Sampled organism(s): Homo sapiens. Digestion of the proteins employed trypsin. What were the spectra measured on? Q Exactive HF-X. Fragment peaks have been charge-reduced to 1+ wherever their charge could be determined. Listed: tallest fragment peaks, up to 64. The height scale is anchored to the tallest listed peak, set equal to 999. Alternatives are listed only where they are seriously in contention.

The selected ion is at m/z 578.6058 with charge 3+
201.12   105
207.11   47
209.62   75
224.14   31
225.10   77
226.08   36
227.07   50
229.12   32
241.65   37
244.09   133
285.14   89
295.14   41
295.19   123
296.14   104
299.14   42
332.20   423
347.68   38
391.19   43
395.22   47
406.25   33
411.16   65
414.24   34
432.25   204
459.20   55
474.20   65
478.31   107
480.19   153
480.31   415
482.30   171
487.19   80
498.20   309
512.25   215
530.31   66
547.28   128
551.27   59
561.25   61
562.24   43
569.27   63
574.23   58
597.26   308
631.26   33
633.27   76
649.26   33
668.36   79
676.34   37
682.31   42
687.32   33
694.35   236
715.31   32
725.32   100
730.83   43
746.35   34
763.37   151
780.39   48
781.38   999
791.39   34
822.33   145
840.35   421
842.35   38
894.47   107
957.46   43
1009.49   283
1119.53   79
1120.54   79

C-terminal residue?
Lysine (K).

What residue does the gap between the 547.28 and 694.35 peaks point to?
For a gap of 147.07, the match is phenylalanine (F), with residue mass 147.07.

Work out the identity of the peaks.
- y3 +SGK[Label:2H(4)], 295.19
- y4 +H, 432.25
- y5 +D, 547.28
- y6 +F, 694.35
- y6++, 347.68
- y7 +S, 781.38
- y7++, 391.19
- y8 +I, 894.47
- y9 +D, 1009.49
- b3 +GHT, 296.14
- b4 +D, 411.16
- b5 +S, 498.20
- b6 +V, 597.26
- b6++, 299.14
- b7 +Q, 725.32
- b8 +D, 840.35
- y4-H2O, 414.24
- y6-H2O, 676.34
- y7-H2O, 763.37
- y10-H2O, 1119.53
- b5-H2O, 480.19
- b8-H2O, 822.33
- a6, 569.27
- int. IS, 201.12
- int. HS, 225.10
- int. DI, 229.12
- int. QD, 244.09
- int. SFDH, 487.19
- y10-H2O M+1, 1120.54

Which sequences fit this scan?
GHTDSVQDISFDHSGK[Label:2H(4)]
Estimated confidence: high

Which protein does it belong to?
Platelet-activating factor acetylhydrolase IB subunit beta (PAFAH1B1, P43034), residues 148 to 163.

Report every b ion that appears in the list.
b3, b4, b5, b6, b7 and b8.

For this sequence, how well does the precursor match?
By calculation the m/z is 578.6058, which means an error of +0.1 ppm.

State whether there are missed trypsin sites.
Missed sites: 0.